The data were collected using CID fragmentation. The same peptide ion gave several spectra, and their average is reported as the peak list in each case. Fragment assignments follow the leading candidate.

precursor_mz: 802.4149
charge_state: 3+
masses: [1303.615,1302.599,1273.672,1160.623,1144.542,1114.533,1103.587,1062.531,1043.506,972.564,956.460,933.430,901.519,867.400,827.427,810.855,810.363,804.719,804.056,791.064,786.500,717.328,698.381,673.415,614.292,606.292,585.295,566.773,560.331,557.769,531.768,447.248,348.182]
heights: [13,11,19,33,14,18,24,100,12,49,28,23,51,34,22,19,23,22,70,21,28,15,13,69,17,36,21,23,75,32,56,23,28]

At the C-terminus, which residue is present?
Lysine [K].

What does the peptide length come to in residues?
Length: 22 residues.

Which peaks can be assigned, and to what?
| m/z | ion |
|---|---|
| 348.182 | y3 +NSK |
| 447.248 | y4 +V |
| 560.331 | y5 +L |
| 673.415 | y6 +I |
| 786.500 | y7 +L |
| 901.519 | y8 +D |
| 972.564 | y9 +A |
| 1103.587 | y10 +M |
| 1160.623 | y11 +G |
| 585.295 | b5 |
| 698.381 | b6 +I |
| 827.427 | b7 +E |
| 956.460 | b8 +E |
| 1043.506 | b9 +S |
| 1144.542 | b10 +T |
| 1302.599 | b12 +TG |
| 717.328 | b13^2 +M |
| 810.363 | b15^2 +AD |
| 614.292 | b11-H2O^2 |
| 810.855 | b15^2 iso1 |
| 1303.615 | b12 iso1 |

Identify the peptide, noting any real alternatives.
* KPIDMIEESTTGMADLILVNSK	0.99